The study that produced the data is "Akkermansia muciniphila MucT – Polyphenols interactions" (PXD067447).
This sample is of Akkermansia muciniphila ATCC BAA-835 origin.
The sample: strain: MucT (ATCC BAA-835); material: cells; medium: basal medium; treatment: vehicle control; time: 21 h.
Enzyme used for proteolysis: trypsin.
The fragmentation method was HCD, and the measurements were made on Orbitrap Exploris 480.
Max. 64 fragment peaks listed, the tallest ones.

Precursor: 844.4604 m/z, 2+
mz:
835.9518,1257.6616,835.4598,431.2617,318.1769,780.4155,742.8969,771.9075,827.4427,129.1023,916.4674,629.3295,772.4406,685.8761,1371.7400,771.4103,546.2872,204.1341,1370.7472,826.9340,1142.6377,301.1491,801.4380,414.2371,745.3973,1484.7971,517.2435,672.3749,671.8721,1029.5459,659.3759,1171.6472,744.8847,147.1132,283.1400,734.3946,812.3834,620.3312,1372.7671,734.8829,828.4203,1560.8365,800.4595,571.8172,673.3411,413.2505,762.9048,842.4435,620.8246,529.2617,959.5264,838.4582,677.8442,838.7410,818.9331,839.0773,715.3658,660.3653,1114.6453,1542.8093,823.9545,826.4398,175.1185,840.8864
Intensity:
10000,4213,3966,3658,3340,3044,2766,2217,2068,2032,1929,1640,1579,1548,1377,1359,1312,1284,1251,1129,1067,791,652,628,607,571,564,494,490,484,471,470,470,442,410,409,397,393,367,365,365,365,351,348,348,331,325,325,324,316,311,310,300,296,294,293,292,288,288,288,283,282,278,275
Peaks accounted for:
y1 +K	147.1132
y2 +G	204.1341
y3 +N	318.1769
y4 +I	431.2617
y5 +D	546.2872
y6 +L	659.3759
y13++	744.8847
y14++ +A	780.4155
b5	517.2435
b6 +R	673.3411
b7 +K	801.4380
b8 +D	916.4674
b9 +L	1029.5459
b10 +L	1142.6377
b10++	571.8172
b11 +D	1257.6616
b11++	629.3295
b12 +I	1370.7472
b12++	685.8761
b13 +N	1484.7971
b13++	742.8969
b14++ +G	771.4103
y1-H2O	129.1023
y3-NH3	301.1491
y4-H2O	413.2505
y4-NH3	414.2371
y5-NH3	529.2617
y14-NH3	1542.8093
y14-NH3++	771.9075
b11-H2O++	620.3312
b11-NH3++	620.8246
b13-NH3++	734.3946
b14-NH3++	762.9048
a10	1114.6453
precursor-H2O++	835.4598
precursor-NH3++	835.9518
b12 M+1	1371.7400
Top hit: KAGMERKDLLDINGK (99%)
PTMs: none
Chemical formula: C71H126N22O23S
Theoretical neutral mass: 1686.9087 Da
Share of listed intensity explained: 81%
Taxon: Akkermansia muciniphila